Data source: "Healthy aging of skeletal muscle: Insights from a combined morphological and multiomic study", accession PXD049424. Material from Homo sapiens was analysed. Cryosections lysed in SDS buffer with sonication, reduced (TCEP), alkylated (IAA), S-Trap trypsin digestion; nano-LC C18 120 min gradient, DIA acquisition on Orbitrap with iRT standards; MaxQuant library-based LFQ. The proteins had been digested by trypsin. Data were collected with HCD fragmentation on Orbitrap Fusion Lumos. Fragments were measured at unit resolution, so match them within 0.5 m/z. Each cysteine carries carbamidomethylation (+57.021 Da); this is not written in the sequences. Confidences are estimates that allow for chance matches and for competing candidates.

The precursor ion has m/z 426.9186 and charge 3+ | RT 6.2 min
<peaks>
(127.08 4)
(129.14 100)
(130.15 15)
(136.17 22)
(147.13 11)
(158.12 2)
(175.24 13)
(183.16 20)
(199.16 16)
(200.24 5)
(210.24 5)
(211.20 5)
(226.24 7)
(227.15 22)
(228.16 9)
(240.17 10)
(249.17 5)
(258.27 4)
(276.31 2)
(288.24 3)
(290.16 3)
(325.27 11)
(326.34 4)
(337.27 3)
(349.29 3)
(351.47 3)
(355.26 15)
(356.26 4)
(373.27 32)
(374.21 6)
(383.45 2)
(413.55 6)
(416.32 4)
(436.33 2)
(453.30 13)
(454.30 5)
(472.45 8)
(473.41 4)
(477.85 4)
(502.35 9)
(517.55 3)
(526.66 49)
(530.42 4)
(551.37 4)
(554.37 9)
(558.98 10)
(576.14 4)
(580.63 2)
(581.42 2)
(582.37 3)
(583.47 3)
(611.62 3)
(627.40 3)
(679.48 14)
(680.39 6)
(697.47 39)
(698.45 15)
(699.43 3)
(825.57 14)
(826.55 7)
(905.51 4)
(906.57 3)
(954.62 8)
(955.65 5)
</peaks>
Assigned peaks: 147.13 (y1), 276.31 (y2), 373.27 (y3), 472.45 (y4), 697.47 (y6), 349.29 (y6²⁺), 825.57 (y7), 413.55 (y7²⁺), 954.62 (y8), 477.85 (y8²⁺), 526.66 (y9²⁺), 576.14 (y10²⁺), 325.27 (b3), 679.48 (b6), 502.35 (b9²⁺), 129.14 (y1-H2O), 258.27 (y2-H2O), 355.26 (y3-H2O), 210.24 (b2-H2O), 211.20 (b2-NH3), 436.33 (b4-H2O), 374.21 (y3 M+1), 698.45 (y6 M+1), 826.55 (y7 M+1), 955.65 (y8 M+1)
Ranking: {"KVPEKPQVPEK": "very strong, 99%"}
Matched intensity: 59%
Backbone bonds with an ion: 10 of 10
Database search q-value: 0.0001